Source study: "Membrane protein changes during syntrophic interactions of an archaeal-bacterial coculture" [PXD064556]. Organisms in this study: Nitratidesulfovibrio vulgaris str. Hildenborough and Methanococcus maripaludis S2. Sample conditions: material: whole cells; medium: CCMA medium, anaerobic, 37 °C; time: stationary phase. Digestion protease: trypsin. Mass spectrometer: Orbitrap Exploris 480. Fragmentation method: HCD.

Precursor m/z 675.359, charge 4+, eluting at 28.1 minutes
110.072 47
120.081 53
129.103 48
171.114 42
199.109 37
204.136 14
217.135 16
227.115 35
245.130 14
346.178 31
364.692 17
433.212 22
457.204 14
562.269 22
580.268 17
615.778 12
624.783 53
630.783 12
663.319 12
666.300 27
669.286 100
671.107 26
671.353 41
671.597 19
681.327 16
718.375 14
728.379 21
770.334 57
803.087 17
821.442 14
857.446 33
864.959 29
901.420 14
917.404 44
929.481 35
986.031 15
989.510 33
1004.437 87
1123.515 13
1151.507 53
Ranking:
  KYDLAHIESGAIFREHIGGGTELGK | fairly high, 90%
Calculated monoisotopic mass: 2697.3875 Da; Share of listed intensity explained: 34%; Bonds covered: 8 of 24
Peak annotations: 204.136 [y2], 718.375 [y8], 821.442 [y16++], 864.959 [y17++], 929.481 [y18++], 986.031 [y19++], 803.087 [y23+++], 857.446 [y24+++], 728.379 [b6], 364.692 [b6++], 129.103 [y1-H2O], 671.107 [prec-NH3++++], 110.072 [H immonium], 120.081 [F immonium], 671.353 [prec-NH3++++ M+1]
Another precursor seems to contribute: TPFSFTPDTEHA, charge 2, m/z 675.31; its peaks: 199.109 [b2], 227.115 [y2], 346.178 [b3], 433.212 [b4], 457.204 [y4], 669.286 [y6], 681.327 [b6], 770.334 [y7], 917.404 [y8], 1004.437 [y9], 1151.507 [y10]